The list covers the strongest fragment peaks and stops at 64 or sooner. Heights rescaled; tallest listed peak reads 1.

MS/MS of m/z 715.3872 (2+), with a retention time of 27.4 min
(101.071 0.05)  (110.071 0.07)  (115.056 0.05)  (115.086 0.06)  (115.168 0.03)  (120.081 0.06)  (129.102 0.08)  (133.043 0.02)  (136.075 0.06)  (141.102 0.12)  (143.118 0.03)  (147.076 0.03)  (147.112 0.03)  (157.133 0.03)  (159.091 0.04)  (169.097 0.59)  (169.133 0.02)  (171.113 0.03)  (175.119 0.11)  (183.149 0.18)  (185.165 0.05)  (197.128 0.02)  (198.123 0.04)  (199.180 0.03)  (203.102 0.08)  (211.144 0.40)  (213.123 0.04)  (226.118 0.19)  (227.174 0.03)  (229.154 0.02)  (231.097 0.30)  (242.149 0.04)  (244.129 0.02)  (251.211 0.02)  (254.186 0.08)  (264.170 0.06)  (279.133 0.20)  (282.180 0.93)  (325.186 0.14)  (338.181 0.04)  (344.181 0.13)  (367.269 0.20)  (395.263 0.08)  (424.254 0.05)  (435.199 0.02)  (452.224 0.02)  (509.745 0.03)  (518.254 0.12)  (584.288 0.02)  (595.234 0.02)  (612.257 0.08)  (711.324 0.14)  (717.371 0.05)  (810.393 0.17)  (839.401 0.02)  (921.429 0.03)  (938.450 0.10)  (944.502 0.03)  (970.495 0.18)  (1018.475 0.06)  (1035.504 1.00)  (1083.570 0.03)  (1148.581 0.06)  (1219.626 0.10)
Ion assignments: [(175.119, "y1"), (338.181, "y2"), (452.224, "y3"), (612.257, "y4"), (711.324, "y5"), (810.393, "y6"), (938.450, "y7"), (1035.504, "y8"), (518.254, "y8 2+"), (1148.581, "y9"), (1219.626, "y10"), (211.144, "b2"), (282.180, "b3"), (395.263, "b4"), (435.199, "y3-NH3"), (595.234, "y4-NH3"), (921.429, "y7-NH3"), (1018.475, "y8-NH3"), (509.745, "y8-NH3 2+"), (264.170, "b3-H2O"), (183.149, "a2"), (254.186, "a3"), (367.269, "a4"), (141.102, "int PA-CO"), (169.097, "int PA"), (198.123, "int PQ-CO"), (226.118, "int PQ"), (325.186, "int PQV"), (424.254, "int PQVV"), (584.288, "int PQVVC(cam)"), (101.071, "imm Q"), (133.043, "imm C(cam)"), (136.075, "imm Y")]
Ranked matches:
* LPALPQVVC(cam)NYR, near certain
PTMs: carbamidomethylation on C9
Chemical formula: C64H104N18O17S
Theoretical neutral mass: 1428.7548 Da
Explained intensity: 74%
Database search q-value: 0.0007
Neutral mass: 1428.760 Da

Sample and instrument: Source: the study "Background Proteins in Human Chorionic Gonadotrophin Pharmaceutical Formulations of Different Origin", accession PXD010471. Sample: Homo sapiens. Enzymatic digestion was performed using trypsin. The mass spectrometer used was Q Exactive, with HCD as the fragmentation method.